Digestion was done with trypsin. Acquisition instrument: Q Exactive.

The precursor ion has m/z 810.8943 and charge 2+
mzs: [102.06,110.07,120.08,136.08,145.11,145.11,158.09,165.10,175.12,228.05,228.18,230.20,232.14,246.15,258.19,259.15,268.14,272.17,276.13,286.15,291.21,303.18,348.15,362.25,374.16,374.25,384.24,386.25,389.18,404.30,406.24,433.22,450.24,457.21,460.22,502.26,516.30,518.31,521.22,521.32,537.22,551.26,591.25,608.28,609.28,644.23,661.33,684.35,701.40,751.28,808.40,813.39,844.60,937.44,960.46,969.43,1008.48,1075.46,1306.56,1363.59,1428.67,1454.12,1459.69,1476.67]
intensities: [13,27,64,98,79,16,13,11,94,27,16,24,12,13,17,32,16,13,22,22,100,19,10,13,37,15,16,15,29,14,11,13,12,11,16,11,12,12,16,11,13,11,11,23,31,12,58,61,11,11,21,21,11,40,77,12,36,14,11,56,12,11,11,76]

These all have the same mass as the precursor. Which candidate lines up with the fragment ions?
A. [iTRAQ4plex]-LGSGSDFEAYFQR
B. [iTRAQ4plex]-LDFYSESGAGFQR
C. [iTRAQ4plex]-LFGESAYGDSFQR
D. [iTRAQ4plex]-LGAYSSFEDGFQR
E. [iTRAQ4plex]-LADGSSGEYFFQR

A. Looking at matched b and y ions, we get 13 for A, 6 for B, 5 for C, 7 for D and 5 for E.

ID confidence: 0.99
Marked peaks:
136.08 immonium Y
175.12 y1+
145.11 cleaved tag
960.46 y7+
120.08 immonium F
684.35 y5+
661.33 b6+
1363.59 y12+
937.44 b8+
1008.48 b9+
230.20 a1+
276.13 int FQ
286.15 y2-NH3+
808.40 b7+
813.39 y6+
303.18 y2+
258.19 b1+
384.24 b3-H2O+
374.25 a3+
158.09 y1-NH3+
433.22 y3-NH3+
102.06 immonium E
450.24 y3+
1428.67 b12-H2O+
1306.56 y11+
348.15 int FEA